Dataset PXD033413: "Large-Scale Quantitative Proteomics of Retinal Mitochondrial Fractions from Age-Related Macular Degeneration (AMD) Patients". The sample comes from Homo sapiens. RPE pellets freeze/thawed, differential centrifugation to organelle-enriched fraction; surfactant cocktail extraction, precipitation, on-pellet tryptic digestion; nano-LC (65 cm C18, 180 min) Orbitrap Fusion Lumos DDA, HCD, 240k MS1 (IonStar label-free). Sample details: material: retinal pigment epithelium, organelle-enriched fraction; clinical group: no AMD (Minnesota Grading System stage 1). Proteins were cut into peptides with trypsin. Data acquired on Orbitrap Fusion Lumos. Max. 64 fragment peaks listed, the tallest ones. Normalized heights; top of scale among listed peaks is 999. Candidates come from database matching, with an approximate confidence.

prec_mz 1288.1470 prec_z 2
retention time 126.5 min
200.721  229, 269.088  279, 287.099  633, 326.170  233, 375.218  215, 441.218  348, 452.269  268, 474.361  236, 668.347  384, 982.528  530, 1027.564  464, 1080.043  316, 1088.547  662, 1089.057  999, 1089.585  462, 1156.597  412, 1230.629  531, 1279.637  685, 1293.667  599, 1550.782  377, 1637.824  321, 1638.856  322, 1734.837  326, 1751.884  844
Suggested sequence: DGNLPDIVNSGSLHEFLVNLHER (confidence 99%)
Elemental formula: C112H175N33O37
Monoisotopic mass: 2574.2827 Da
Share of listed intensity explained: 84%
Protein: Cytochrome P450 20A1 (CYP20A1, Q6UW02)
Protein's organism: Homo sapiens
Marked peaks:
269.088,b3-H2O
287.099,b3
326.170,internal LPD
441.218,y3
668.347,y5
982.528,y17^2+
1027.564,y8
1080.043,y19-NH3^2+
1088.547,y19^2+
1089.057,y19^2+ isotope
1156.597,y9
1230.629,y22^2+
1279.637,precursor-NH3^2+
1293.667,y10
1550.782,y13
1637.824,y14
1734.837,y15-NH3
1751.884,y15